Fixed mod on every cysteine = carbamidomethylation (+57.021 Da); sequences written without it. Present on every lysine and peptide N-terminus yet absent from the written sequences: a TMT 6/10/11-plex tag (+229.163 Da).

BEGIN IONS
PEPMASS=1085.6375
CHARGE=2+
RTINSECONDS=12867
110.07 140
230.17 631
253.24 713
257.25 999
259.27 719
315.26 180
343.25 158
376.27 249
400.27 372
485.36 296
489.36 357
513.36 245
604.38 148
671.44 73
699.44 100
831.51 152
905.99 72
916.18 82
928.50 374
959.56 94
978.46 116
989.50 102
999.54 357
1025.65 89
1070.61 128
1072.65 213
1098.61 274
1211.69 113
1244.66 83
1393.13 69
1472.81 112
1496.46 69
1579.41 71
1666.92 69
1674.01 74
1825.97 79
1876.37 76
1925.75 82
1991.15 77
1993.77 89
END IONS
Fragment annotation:
- y1 +K, 376.27
- y2 +L, 489.36
- y3 +D, 604.38
- y5 +NL, 831.51
- y6 +Q, 959.56
- y7 +L, 1072.65
- b1 +L, 343.25
- b2 +G, 400.27
- b3 +I, 513.36
- b4 +W, 699.44
- b7 +GGD, 928.50
- b8 +A, 999.54
- b9 +V, 1098.61
- b10 +L, 1211.69
- y15-NH3^2, 905.99
- a1, 315.26
- a3, 485.36
- a4, 671.44
- a9, 1070.61
- cleaved tag, 230.17
Possible sequences:
1. LGIWGGDAVLQNLDLK (99%)
Modified residues: only the fixed ones; Elemental formula: C94[13C]8H166N22[15N]2O27; Theoretical neutral mass: 2169.2563 Da; Mass error: +1.9 ppm; Share of listed intensity explained: 54%; Bond coverage: 12 of 15; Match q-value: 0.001; Neutral mass: 2169.260 Da

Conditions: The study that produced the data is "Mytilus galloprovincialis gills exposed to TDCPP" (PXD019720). The biological material was derived from Mytilus galloprovincialis. Recorded for this sample: run type: fraction series; material: gills; mixed conditions: control, solvent control (acetone) and TDCPP 10 µg/L at 7 and 28 days; extract: high pH reversed-phase peptide fraction; fraction: fraction 7. Protein digestion was performed with trypsin. The peptides were measured on LTQ Orbitrap Elite.